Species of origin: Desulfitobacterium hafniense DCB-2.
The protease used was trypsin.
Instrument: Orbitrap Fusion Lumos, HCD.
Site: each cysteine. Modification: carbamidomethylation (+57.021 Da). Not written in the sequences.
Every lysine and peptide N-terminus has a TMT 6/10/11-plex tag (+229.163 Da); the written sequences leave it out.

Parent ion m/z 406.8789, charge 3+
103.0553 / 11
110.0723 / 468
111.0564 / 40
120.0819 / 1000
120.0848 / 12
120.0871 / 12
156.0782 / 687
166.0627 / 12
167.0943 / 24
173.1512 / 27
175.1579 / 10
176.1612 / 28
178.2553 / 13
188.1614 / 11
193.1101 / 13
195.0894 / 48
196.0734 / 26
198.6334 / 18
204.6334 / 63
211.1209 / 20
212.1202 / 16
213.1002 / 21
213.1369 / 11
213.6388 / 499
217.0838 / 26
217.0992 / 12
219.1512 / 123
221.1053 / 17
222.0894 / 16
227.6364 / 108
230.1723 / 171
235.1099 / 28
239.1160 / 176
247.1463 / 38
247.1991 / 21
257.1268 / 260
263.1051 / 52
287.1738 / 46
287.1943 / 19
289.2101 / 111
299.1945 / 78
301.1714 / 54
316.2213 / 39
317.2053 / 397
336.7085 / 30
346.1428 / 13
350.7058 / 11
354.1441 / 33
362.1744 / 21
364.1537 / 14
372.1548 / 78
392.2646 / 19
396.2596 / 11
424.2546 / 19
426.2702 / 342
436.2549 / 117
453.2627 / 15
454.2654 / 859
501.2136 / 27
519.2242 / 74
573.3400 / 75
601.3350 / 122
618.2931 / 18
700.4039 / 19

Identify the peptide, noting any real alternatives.
SHFVFDTH
Match probability: 99%

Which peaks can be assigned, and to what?
Imm-F = 120.0819; b2 = 454.2654; y1 = 156.0782; Imm-H = 110.0723; b1 = 317.2053; a2 = 426.2702; y2 = 257.1268; y2-H2O = 239.1160; cleaved tag = 230.1723; internal FV-CO = 219.1512; b3 = 601.3350; b2-H2O = 436.2549; a1 = 289.2101; b2^2+ = 227.6364; y3 = 372.1548; a3 = 573.3400; y4 = 519.2242; b3^2+ = 301.1714; internal FD = 263.1051; internal FV = 247.1463; y3-H2O = 354.1441; internal FD-CO = 235.1099; y4-H2O = 501.2136; internal DT = 217.0838; internal VFD = 362.1744; b4 = 700.4039; y5 = 618.2931; internal FDT = 364.1537; internal FDT-H2O = 346.1428; b4^2+ = 350.7058

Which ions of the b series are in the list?
b1, b2, b3 and b4.